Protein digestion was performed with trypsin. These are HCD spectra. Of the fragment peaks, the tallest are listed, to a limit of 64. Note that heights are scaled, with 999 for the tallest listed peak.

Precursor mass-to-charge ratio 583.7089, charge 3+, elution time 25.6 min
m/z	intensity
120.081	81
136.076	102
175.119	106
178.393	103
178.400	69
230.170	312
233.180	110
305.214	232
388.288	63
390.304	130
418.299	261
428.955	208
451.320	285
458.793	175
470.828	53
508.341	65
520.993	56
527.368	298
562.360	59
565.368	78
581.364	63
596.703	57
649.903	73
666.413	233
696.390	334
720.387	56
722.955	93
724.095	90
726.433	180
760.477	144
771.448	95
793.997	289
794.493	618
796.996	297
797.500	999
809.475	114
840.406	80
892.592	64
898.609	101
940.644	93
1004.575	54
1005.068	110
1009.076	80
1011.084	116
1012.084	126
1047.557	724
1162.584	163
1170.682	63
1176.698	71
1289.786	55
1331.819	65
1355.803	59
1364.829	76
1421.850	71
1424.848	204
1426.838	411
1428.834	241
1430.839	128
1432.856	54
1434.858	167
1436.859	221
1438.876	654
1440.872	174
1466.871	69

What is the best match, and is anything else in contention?
[TMTpro]-IYDLGK[TMTpro]K[TMTpro] (0.95)

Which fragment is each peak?
* 136.076 = immonium Y
* 305.214 = intact tag
* 390.304 = a1
* 418.299 = b1
* 451.320 = y1
* 470.828 = y3(2+)
* 527.368 = y4(2+)
* 581.364 = b2
* 649.903 = b6(2+)
* 666.413 = y6(2+)
* 696.390 = b3
* 809.475 = b4
* 940.644 = y3
* 1331.819 = y6

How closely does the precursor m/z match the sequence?
That is an error of +1.8 ppm, since the calculated m/z is 583.7079.

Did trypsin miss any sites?
The missed-cleavage count is 1, with no cut after K6.